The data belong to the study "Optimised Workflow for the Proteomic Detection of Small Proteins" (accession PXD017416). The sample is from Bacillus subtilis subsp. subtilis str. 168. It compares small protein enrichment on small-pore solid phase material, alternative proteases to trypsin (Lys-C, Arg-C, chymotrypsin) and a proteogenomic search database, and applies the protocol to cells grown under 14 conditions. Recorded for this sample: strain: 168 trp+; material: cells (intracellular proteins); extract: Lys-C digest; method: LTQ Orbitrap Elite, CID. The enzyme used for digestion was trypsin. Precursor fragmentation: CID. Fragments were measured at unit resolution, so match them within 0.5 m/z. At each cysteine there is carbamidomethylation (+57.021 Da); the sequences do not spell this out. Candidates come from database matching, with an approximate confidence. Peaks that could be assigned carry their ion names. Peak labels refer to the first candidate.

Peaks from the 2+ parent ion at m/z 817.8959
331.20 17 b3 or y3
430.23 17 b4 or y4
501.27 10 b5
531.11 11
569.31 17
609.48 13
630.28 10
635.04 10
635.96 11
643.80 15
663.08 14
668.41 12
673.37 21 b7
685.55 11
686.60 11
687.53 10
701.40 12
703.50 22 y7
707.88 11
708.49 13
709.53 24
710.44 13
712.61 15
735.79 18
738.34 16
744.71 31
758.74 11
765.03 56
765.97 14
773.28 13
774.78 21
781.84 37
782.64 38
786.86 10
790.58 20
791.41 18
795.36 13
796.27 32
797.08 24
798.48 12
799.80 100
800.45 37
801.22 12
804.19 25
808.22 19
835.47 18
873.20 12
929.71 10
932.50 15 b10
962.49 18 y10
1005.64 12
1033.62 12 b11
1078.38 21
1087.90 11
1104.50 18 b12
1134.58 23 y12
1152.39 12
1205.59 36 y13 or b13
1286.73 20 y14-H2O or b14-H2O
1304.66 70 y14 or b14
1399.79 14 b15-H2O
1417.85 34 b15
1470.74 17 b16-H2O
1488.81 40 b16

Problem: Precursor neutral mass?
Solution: That works out to 1633.777 Da: (m/z − 1.00728) × 2.

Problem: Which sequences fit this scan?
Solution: TNDVAGDGTTTATVLAQ
Match confidence: 0.99

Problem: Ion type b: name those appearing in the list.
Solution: b5, b7, b10, b11, b12, b15 and b16.

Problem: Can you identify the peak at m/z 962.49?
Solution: Assignment for m/z 962.49: y10, i.e. the last 10 residues (GTTTATVLAQ), charge 1+.